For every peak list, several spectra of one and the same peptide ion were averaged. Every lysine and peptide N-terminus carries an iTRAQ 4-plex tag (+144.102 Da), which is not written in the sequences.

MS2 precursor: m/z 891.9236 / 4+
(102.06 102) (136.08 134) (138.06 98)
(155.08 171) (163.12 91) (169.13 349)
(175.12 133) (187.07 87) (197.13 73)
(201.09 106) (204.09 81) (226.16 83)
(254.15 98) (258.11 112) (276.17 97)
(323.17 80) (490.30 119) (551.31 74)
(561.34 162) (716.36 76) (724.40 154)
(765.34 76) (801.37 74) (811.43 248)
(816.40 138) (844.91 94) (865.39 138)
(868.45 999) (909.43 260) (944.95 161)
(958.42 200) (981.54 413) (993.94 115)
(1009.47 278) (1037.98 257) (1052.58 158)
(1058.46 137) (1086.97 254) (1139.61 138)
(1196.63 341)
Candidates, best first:
- S[Phospho]HSLSRPGPAEGEAEGEAEGPVGSALGSYATLTR | 40%
- SHS[Phospho]LSRPGPAEGEAEGEAEGPVGSALGSYATLTR | 30%
- SHSLS[Phospho]RPGPAEGEAEGEAEGPVGSALGSYATLTR | 30%
The peaks do not settle the modification site.
Protein: Caskin-2 (Caskin2, Q8VHK1) | Location: 797-830 | Species: Mus musculus
Peaks accounted for, taking the likeliest candidate: imm(E) = 102.06 | imm(Y) = 136.08 | int(PG) = 155.08 | int(PV-CO) = 169.13 | y1 = 175.12 | int(EG) = 187.07 | int(PV) = 197.13 | int(AE) = 201.09 | int(GPV) = 254.15 | int(AEG) = 258.11 | y2 = 276.17 | int(PGPA) = 323.17 | y4 = 490.30 | b4-H3PO4 = 551.31 | y5 = 561.34 | b13-H3PO4++ = 716.36 | y6 = 724.40 | b13++ = 765.34 | y7 = 811.43 | b15-H3PO4++ = 816.40 | b16-H3PO4++ = 844.91 | b15++ = 865.39 | y8 = 868.45 | b17-H3PO4++ = 909.43 | b18-H3PO4++ = 944.95 | b17++ = 958.42 | y9 = 981.54 | b18++ = 993.94 | b19-H3PO4++ = 1009.47 | b20-H3PO4++ = 1037.98 | y10 = 1052.58 | b19++ = 1058.46 | b20++ = 1086.97 | y11 = 1139.61 | y12 = 1196.63

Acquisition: Material from Mus musculus was analysed. The fragmentation method was HCD.